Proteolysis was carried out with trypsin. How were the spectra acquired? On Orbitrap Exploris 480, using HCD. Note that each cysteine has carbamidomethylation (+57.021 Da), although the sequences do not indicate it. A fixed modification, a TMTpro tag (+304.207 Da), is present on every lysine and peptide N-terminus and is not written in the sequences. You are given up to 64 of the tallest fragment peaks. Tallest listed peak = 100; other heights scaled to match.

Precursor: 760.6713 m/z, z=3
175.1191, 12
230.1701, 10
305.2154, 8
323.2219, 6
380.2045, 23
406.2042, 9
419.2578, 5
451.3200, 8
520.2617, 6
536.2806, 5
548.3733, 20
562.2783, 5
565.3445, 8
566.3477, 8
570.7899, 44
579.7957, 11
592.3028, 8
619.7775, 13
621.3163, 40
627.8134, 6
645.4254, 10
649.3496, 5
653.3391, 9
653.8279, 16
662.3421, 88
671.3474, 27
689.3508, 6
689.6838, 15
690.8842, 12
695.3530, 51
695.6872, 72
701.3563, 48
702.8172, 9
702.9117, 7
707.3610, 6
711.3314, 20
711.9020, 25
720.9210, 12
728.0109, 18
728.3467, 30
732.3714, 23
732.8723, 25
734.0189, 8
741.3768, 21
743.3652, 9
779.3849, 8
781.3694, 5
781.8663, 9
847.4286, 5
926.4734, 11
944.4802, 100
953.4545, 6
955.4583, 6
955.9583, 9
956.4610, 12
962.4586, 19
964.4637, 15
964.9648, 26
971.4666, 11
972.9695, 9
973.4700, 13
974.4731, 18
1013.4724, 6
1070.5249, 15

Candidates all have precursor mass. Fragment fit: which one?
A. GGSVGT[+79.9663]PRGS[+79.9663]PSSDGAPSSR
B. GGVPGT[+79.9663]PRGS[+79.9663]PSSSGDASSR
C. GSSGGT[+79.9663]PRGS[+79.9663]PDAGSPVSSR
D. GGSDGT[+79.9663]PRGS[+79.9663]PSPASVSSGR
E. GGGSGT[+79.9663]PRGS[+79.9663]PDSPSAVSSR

Best fit: D
The b and y ion matches total 2 for A, 2 for B, 2 for C, 8 for D and 2 for E.

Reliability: 95%
Annotation:
y(1) +R: 175.1191
y(4) +SSG: 406.2042
y(6) +SV: 592.3028
y(9) +SPA: 847.4286
y(10) +P: 944.4802
y(14)(2+): 711.3314
b(2) +GG: 419.2578
b(4) +SD: 621.3163
y(8)-17: 743.3652
y(10)-18: 926.4734
y(12)-98: 1070.5249
y(14)-98(2+): 662.3421
y(14)-17(2+): 702.8172
b(9)-98(2+): 536.2806
b(10)-98(2+): 619.7775
parent-98(3+): 728.0109
whole tag: 305.2154
parent-98(3+) M+1: 728.3467